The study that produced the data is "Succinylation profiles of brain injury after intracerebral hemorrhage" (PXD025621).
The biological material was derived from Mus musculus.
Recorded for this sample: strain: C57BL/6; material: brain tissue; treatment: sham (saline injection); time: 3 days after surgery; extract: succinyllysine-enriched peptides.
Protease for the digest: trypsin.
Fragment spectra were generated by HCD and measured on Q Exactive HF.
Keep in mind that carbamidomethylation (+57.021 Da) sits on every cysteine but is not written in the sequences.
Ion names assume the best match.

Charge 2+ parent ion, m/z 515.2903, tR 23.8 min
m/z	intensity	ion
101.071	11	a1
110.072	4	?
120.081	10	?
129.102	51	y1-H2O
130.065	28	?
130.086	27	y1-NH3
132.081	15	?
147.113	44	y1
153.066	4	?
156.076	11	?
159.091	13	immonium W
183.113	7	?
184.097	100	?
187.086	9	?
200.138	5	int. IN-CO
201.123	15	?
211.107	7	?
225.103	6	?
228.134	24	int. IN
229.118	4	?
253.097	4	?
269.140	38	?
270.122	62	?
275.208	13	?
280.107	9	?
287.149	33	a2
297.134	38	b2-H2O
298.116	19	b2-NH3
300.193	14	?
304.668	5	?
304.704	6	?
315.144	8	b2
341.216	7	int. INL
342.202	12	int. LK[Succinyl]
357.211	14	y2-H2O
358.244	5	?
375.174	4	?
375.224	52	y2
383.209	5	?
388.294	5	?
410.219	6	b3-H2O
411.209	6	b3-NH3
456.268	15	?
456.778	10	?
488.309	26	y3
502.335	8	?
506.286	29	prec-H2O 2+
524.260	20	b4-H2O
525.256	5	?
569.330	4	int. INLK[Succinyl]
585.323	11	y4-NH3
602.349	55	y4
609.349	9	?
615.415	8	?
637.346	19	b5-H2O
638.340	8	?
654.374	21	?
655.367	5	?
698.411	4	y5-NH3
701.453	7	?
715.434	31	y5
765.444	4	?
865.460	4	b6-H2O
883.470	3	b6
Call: QWINLK[Succinyl]K, 99%
Chemical formula: C48H76N12O13; Mass error: +0.5 ppm; Matched intensity: 54%; Bond coverage: 5 of 6; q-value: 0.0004; Observed mass: 1028.566 Da